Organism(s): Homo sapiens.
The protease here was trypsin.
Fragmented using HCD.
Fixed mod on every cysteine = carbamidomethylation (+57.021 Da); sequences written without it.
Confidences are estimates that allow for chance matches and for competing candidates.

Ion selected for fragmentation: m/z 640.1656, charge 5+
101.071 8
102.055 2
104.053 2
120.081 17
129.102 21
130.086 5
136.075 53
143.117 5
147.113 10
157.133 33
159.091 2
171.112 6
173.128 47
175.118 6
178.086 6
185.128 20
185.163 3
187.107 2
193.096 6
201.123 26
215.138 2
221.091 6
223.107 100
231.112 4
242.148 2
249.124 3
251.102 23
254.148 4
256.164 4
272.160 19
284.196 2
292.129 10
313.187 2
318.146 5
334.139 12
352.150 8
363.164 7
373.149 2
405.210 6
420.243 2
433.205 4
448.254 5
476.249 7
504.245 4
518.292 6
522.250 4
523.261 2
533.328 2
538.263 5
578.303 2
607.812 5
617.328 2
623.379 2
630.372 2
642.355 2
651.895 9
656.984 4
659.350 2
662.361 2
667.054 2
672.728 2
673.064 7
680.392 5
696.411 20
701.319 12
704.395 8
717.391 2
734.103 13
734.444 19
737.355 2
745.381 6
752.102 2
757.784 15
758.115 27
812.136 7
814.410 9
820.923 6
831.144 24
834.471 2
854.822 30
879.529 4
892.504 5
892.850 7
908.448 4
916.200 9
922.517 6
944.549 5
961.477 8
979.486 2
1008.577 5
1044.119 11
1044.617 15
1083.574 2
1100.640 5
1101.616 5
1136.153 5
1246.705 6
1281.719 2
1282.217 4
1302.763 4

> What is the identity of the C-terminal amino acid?
Lysine, symbol K.

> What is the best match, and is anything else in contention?
SYTVAIAGYALAQMGRLKGPLLNKFLTTAK
Confidence: 0.99
Competing matches: none

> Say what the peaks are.
imm. Q	101.071
imm. M	104.053
imm. F	120.081
y1-H2O	129.102
y1-NH3	130.086
imm. Y	136.075
VA-CO internal	143.117
y1	147.113
AI-CO internal	157.133
VA internal	171.112
AI internal	185.128
GY-CO internal	193.096
y2-NH3	201.123
LT internal	215.138
GY internal	221.091
a2	223.107
IAG internal	242.148
b2	251.102
TVA-H2O internal	254.148
AIA internal	256.164
TVA internal	272.160
VAI internal	284.196
AGY internal	292.129
LAQ internal	313.187
b3-H2O	334.139
b3	352.150
AGYA internal	363.164
IAGY internal	405.210
y4	420.243
b4-H2O	433.205
b5-H2O	504.245
b5	522.250
y5	533.328
b6-H2O	617.328
y11^2	623.379
y12^2	651.895
y18^3	672.728
y6	680.392
y19^3	696.411
y20^3	734.103
y20^3 iso1	734.444
b8-H2O	745.381
y21^3	757.784
y21^3 iso1	758.115
y22^3	812.136
y23^3	831.144
y24^3	854.822
y25^3	892.504
b9-H2O	908.448
y26^3	916.200
y17^2	944.549
b10-H2O	979.486
y18^2	1008.577
y19^2	1044.119
y19^2 iso1	1044.617
y20^2	1100.640
y21^2	1136.153
y24^2	1281.719
y24^2 iso1	1282.217
y12	1302.763

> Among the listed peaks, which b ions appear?
b2, b3 and b5.

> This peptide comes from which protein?
Complement C3 (C3, P01024), residues 1186 to 1215.

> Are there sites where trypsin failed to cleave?
Yes: after R16, K18 and K24 (3 in all).

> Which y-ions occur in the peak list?
y1, y4, y5, y6, y11, y12, y17, y18, y19, y20, y21, y22, y23, y24, y25 and y26.